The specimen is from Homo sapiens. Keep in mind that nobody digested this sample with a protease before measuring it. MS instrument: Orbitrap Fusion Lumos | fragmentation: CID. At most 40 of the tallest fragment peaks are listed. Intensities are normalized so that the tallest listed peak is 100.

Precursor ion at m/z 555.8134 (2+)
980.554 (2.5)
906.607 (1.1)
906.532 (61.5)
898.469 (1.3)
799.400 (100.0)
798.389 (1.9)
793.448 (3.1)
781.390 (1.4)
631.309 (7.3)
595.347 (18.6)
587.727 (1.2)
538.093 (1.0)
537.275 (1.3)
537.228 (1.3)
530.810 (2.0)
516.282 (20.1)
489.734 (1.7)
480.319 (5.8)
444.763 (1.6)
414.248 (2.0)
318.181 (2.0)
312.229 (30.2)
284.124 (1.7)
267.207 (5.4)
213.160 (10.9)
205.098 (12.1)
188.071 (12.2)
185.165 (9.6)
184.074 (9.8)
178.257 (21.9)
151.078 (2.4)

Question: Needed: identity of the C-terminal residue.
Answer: Tryptophan, symbol W.

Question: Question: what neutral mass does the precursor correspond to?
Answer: Computed: 1109.612 Da. Method: (m/z − 1.00728) × 2.

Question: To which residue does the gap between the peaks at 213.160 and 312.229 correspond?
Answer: A difference of 99.069 is observed; it matches valine (V), residue mass 99.068.

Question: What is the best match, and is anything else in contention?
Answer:
1) VIVPADPTLW - 99%

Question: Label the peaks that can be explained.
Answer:
- 185.165: a2+
- 205.098: y1+
- 213.160: b2+
- 284.124: int. PAD
- 312.229: b3+
- 318.181: y2+
- 480.319: b5+
- 516.282: y4+
- 595.347: b6+
- 631.309: y5+
- 781.390: y7-H2O+
- 793.448: b8+
- 799.400: y7+
- 898.469: y8+
- 906.532: b9+

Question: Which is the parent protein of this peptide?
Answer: Friend leukemia integration 1 transcription factor (FLI1, Q01543), residues 124 to 133; the same sequence is also encoded elsewhere (other genes: 1).